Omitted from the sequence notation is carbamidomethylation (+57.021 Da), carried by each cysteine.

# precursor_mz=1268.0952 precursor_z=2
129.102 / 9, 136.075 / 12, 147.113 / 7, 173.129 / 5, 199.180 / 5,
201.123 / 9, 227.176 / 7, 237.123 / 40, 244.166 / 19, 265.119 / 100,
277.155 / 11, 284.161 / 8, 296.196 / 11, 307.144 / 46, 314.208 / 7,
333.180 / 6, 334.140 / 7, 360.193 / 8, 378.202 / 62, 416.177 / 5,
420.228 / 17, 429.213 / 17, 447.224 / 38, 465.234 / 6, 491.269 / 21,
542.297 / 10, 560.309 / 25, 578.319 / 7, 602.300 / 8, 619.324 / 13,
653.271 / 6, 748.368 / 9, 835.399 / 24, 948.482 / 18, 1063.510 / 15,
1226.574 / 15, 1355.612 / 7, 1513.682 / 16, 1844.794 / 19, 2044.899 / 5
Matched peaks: 147.113 y1+ +K; 307.144 y2+ +C; 420.228 y3+ +I; 491.269 y4+ +A; 619.324 y5+ +Q; 748.368 y6+ +E; 835.399 y7+ +S; 948.482 y8+ +L; 1063.510 y9+ +D; 1226.574 y10+ +Y; 1355.612 y11+ +E; 1513.682 y13+ +GT; 1844.794 y16+ +SED; 265.119 b2+ +TY; 378.202 b3+ +L; 578.319 b5+ +LS; 129.102 y1-H2O+; 602.300 y5-NH3+; 360.193 b3-H2O+; 560.309 b5-H2O+; 237.123 a2+; 173.129 int LS-CO; 199.180 int LL-CO; 201.123 int LS; 227.176 int LL; 277.155 int YL; 296.196 int LLS-H2O; 314.208 int LLS; 416.177 int SEQA; 136.075 immonium Y
Proposed peptides:
* TYLLSISEDGTEYDLSEQAICK, 98%
Modifications: only the fixed ones; Mass error: +1.0 ppm; Intensity explained: 82%; Backbone bonds with an ion: 16 of 21; Neutral mass: 2534.176 Da

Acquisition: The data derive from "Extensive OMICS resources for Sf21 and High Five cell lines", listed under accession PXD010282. The study's record names Spodoptera frugiperda and Trichoplusia ni. Conditions of this sample: strain: Sf21; material: cells; extract: tryptic peptides, high pH reversed-phase prefractionated; method: MaxQuant Andromeda peak list, HCD FTMS. The protein sample was treated with trypsin for digestion. Multiply charged fragments may be listed at their singly charged m/z, since the data were charge-deconvoluted.